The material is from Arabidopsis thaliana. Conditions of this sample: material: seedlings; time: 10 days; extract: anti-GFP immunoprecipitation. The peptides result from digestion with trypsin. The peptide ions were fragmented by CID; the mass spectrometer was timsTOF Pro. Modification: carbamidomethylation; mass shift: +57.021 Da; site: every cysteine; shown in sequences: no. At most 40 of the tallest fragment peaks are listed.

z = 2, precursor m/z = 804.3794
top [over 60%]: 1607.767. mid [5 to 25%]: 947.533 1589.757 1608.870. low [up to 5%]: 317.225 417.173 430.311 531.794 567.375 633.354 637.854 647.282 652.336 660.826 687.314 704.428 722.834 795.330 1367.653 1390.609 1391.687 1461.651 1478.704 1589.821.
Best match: ESAEEDGWHHLVAK 90%
Modified residues: none
Error: +4.1 ppm
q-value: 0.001
Measured neutral mass: 1606.744 Da
Peak labels: y3 317.23; y4 430.31; y5 567.38; y6 704.43; y8 947.53; y11²⁺ 660.83; y12 1391.69; y13 1478.70; b4 417.17; b12 1390.61; b13 1461.65; precursor 1607.77